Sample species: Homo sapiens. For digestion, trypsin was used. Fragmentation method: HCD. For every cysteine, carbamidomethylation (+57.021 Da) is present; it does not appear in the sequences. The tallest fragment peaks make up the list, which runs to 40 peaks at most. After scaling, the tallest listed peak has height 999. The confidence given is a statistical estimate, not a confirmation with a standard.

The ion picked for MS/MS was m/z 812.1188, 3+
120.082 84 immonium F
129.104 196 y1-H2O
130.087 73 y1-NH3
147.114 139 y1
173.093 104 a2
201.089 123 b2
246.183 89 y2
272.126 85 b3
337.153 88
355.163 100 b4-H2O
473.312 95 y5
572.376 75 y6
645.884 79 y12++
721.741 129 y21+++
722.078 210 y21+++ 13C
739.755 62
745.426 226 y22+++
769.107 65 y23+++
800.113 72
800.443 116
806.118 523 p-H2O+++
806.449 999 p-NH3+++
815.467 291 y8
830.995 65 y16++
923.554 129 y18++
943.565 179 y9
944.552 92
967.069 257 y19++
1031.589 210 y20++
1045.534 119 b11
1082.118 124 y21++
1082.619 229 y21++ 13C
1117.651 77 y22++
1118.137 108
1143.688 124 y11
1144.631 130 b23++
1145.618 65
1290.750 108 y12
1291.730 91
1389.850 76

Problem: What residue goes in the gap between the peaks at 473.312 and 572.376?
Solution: The gap equals 99.064 and corresponds to valine (V), which has a residue mass of 99.068.

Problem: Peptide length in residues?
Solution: 24 residues long.

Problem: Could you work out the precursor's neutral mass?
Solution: Neutral mass = 3 × (m/z − 1.00728) = 2433.335 Da.

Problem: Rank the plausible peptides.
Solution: EAATESGKTAVVFSLKNEVGGLVK, very high